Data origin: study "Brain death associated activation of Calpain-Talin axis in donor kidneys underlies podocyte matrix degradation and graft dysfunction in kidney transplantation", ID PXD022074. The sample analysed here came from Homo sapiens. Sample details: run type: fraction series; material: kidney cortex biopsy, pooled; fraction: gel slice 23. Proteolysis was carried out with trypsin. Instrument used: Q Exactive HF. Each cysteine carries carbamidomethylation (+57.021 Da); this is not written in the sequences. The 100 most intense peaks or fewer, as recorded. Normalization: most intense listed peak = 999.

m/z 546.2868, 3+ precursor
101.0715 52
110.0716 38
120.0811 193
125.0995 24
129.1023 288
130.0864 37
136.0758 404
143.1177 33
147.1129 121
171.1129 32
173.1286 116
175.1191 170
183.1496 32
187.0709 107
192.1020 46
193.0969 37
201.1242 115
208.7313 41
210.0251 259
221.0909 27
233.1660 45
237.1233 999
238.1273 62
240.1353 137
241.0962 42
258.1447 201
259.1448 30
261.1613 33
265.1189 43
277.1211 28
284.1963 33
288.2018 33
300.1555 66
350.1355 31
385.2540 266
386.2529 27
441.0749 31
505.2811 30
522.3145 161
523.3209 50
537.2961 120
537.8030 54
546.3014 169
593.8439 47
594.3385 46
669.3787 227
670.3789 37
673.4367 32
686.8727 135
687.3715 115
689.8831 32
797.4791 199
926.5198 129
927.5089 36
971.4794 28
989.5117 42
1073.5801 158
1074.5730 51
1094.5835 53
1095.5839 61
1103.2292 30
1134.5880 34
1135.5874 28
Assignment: TYGEIFEKFHPIR (0.99)
Matched intensity: 68%; Bonds covered: 10 of 12; Protein's organism: Homo sapiens; Order not shown by the fragments: T1-Y2, G3-E4
Fragment annotation:
110.0716,imm(H)
120.0811,imm(F)
136.0758,imm(Y)
175.1191,y1+
187.0709,int. GE
193.0969,int. YG-CO
221.0909,int. YG
233.1660,int. IF-CO
237.1233,a2+
238.1273,a2+ isotope
240.1353,int. EK-H2O
258.1447,int. EK
261.1613,int. IF
265.1189,b2+
288.2018,y2+
300.1555,int. GEI
350.1355,int. YGE
385.2540,y3+
505.2811,y4-NH3+
522.3145,y4+
523.3209,y4+ isotope
537.2961,y8++
537.8030,y8++ isotope
593.8439,y9++
669.3787,y5+
670.3789,y5+ isotope
686.8727,y11++
687.3715,y11++ isotope
797.4791,y6+
926.5198,y7+
1073.5801,y8+